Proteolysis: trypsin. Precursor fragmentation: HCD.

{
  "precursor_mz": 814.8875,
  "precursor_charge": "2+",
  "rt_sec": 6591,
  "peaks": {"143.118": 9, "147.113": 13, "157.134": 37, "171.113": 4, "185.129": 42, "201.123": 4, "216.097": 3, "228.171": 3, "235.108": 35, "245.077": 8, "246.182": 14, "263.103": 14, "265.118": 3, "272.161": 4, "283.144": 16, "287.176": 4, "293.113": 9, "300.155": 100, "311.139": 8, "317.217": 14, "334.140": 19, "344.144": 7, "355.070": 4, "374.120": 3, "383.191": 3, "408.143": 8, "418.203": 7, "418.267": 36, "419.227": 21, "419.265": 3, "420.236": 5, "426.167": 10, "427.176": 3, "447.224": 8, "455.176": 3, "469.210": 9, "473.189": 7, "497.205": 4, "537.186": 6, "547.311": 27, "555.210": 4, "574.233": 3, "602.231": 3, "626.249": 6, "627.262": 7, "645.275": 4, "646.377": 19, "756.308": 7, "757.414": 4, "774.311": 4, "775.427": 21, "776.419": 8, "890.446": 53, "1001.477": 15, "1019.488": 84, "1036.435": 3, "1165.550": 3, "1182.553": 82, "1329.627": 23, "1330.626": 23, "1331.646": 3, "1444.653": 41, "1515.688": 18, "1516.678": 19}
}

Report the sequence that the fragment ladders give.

The precursor ion at m/z 814.8875 carries charge 2+, so its neutral mass is 1627.760 Da.

y ions in order from the C-terminus, measured from water plus a proton (19.018):
y1 147.113: +128.095 = K
y2 246.182: +99.069 = V
y3 317.217: +71.035 = A
y4 418.267: +101.050 = T
y5 547.311: +129.044 = E
y6 646.377: +99.066 = V
y7 775.427: +129.050 = E
y8 890.446: +115.019 = D
y9 1019.488: +129.042 = E
y10 1182.553: +163.065 = Y
y11 1329.627: +147.074 = F
y12 1444.653: +115.026 = D
y13 1515.688: +71.035 = A
MH+ exceeds the last y ion by 113.08, corresponding to L/I

Beginning at a proton (1.007), read the b ions from the N-terminus:
b2 185.129: +184.122 = a mass that would fit A + L/I
b3 300.155: +115.026 = D
b4 447.224: +147.069 = F

The peptide assignment is IADFYEDEVETAVK, for which the calculated mass is 1627.762 Da. The mass differences alone cannot distinguish L from I.

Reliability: 0.99
Interpreted peaks:
* 143.118 = int AV-CO
* 147.113 = y1
* 157.134 = a2
* 171.113 = int AV
* 185.129 = b2
* 228.171 = y2-H2O
* 235.108 = int DF-CO
* 245.077 = int ED
* 246.182 = y2
* 263.103 = int DF
* 265.118 = int YE-CO
* 272.161 = a3
* 283.144 = int FY-CO
* 293.113 = int YE
* 300.155 = b3
* 311.139 = int FY
* 317.217 = y3
* 334.140 = int ADF
* 344.144 = int DEV
* 374.120 = int EDE
* 408.143 = int YED
* 418.267 = y4
* 419.227 = a4
* 426.167 = int DFY
* 447.224 = b4
* 473.189 = int EDEV
* 497.205 = int ADFY
* 537.186 = int YEDE
* 547.311 = y5
* 555.210 = int DFYE
* 646.377 = y6
* 757.414 = y7-H2O
* 775.427 = y7
* 890.446 = y8
* 1001.477 = y9-H2O
* 1019.488 = y9
* 1182.553 = y10
* 1329.627 = y11
* 1330.626 = y11 iso1
* 1444.653 = y12
* 1515.688 = y13
* 1516.678 = y13 iso1